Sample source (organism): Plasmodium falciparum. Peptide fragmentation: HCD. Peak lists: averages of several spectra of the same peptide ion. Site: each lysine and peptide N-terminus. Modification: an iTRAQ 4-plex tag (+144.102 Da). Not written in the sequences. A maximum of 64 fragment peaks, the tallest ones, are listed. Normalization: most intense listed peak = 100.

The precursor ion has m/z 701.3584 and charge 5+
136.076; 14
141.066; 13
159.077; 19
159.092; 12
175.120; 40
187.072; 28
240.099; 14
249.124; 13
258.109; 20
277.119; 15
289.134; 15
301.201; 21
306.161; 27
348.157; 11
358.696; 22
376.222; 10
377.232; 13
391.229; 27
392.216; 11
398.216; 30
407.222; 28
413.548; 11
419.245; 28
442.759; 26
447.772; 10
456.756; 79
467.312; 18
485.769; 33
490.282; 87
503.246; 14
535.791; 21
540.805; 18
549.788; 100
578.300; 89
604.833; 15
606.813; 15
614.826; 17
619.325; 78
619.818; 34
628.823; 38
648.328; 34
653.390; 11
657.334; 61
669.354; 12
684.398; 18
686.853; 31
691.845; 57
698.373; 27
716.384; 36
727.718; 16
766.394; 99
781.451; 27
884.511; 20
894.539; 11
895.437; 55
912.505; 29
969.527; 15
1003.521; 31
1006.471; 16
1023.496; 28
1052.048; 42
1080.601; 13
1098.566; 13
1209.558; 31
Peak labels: y1 +R = 175.120, y2 +M = 306.161, y3 +L = 419.245, y4 +A = 490.282, y5 +E = 619.325, y6 +F = 766.394, y7 +E = 895.437, y8 +Q = 1023.496, y10 +GE = 1209.558, y15++ = 1003.521, y15+++ = 669.354, y16++ +P = 1052.048, b6 = 716.384, b6++ = 358.696, b7++ +P = 407.222, b8 +V = 912.505, b8++ = 456.756, b9 +G = 969.527, b10 +E = 1098.566, b10++ = 549.788, b11++ +G = 578.300, b12++ +T = 628.823, b13++ +G = 657.334, b19+++ = 727.718, y2-NH3 = 289.134, y8-NH3 = 1006.471, y8-H2O++ = 503.246, b6-H2O = 698.373, b7-H2O++ = 398.216, b12-H2O++ = 619.818, b13-H2O++ = 648.328, b14-H2O++ = 691.845, a8 = 884.511, int. GT-H2O = 141.066, int. GT = 159.077, int. GE = 187.072, int. EQ-H2O = 240.099, int. EF-CO = 249.124, int. EQ = 258.109, int. EF = 277.119, int. FEA = 348.157, int. PPK = 467.312, int. PPKW = 653.390, int. PKWQ = 684.398, int. PPKWQ = 781.451, int. PPKWQI = 894.539, imm W = 159.092
Top hit: SRSPGSPVGEGTGSPPKWQIGEQEFEALMR
Probability correct: 0.99
PTMs: only the fixed ones; Monoisotopic mass: 3501.7554 Da; Matched intensity: 84%; Backbone bonds with an ion: 20 of 29; Order taken from the database: S1-S6, P16-Q19, G21-E22